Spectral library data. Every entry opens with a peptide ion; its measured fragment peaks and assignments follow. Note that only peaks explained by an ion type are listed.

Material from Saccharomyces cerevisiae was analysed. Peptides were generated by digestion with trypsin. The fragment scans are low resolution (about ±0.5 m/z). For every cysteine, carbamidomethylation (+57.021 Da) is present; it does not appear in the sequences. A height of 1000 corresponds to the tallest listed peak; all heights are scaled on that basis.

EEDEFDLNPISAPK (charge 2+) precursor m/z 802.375
315.24 = 217 "y3"
356.15 = 217 "b3-H2O"
374.18 = 444 "b3"
402.27 = 380 "y4"
485.19 = 856 "b4-H2O"
503.20 = 395 "b4"
612.41 = 1000 "y6"
613.42 = 310 "y6 M+1"
632.26 = 380 "b5-H2O"
726.45 = 785 "y7"
727.45 = 373 "y7 M+1"
765.29 = 446 "b6"
793.41 = 520 "precursor-H2O^2+"
839.54 = 603 "y8"
954.57 = 300 "y9"
Estimated confidence: very strong

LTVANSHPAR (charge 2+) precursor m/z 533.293
215.18 = 77 "b2"
296.24 = 71 "b3-H2O"
343.25 = 472 "y3"
376.74 = 222 "y7^2+"
385.28 = 71 "b4"
426.27 = 196 "y8^2+"
463.28 = 69 "y4-NH3"
476.79 = 416 "y9^2+"
480.31 = 257 "y4"
524.33 = 125 "precursor-H2O^2+"
567.34 = 474 "y5"
586.36 = 66 "b6"
664.35 = 78 "y6-NH3"
681.38 = 597 "y6"
682.39 = 336 "y6 M+1"
735.39 = 147 "y7-NH3"
752.42 = 1000 "y7"
753.42 = 365 "y7 M+1"
851.49 = 340 "y8"
852.48 = 204 "y8 M+1"
952.53 = 95 "y9"
953.53 = 50 "y9 M+1"
Estimated confidence: very strong